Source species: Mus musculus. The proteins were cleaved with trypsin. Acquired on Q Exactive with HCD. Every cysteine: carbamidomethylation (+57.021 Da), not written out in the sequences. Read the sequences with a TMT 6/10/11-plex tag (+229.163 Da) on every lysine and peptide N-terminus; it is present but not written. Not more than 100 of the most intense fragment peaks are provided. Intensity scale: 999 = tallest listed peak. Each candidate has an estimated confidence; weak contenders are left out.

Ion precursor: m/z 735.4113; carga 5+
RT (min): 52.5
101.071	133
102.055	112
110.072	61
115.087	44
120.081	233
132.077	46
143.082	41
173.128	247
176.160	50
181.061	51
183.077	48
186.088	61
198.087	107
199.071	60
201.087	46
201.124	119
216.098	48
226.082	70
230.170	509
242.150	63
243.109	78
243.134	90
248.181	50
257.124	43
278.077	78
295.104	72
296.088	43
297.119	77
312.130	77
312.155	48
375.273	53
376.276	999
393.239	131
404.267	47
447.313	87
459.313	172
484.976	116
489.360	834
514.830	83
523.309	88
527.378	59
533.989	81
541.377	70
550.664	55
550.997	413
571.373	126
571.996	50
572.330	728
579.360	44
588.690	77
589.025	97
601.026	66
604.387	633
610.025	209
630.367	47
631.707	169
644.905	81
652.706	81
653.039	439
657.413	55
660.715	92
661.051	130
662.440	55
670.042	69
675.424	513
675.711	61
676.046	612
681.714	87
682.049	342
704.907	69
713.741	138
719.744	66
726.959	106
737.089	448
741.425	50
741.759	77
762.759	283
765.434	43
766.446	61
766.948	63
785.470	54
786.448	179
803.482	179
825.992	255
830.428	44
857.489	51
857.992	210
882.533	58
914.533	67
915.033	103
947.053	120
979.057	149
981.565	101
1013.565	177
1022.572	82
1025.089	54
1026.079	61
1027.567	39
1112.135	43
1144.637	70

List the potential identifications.
KKHELEM[Oxidation]DLESLEAANQSLQADLK 0.99

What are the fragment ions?
imm Q at 101.071; imm E at 102.055; imm H at 110.072; AA-CO internal at 115.087; AA internal at 143.082; SL-CO internal at 173.128; EA-H2O internal at 183.077; AN internal at 186.088; QS-H2O internal at 198.087; EA internal at 201.087; SL internal at 201.124; QS internal at 216.098; whole tag at 230.170; LQ internal at 242.150; NQ internal at 243.109; EL internal at 243.134; AAN internal at 257.124; y1 at 376.276; y5-H2O++ at 393.239; b4+++ at 404.267; b6+++ at 484.976; y2 at 489.360; b7+++ at 533.989; b3++ at 541.377; b8+++ at 572.330; y3 at 604.387; b9+++ at 610.025; b10+++ at 653.039; y4-H2O at 657.413; b5++ at 662.440; y4 at 675.424; b11+++ at 682.049; b12+++ at 719.744; b6++ at 726.959; b13+++ at 762.759; y5-H2O at 785.470; y5 at 803.482; b8++ at 857.992; b9++ at 914.533; b9++ isotope at 915.033; b10++ at 979.057; b11-H2O++ at 1013.565; b11++ at 1022.572

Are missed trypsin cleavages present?
Yes, 2; the enzyme did not cut after K1 and K2.

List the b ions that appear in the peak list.
b3, b4, b5, b6, b7, b8, b9, b10, b11, b12 and b13.

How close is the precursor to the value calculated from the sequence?
The m/z calculates to 735.4116, so the error is -0.4 ppm.

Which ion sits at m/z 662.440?
The annotation at m/z 662.440 is b5++, which stands for the first 5 residues (KKHEL), charge 2+.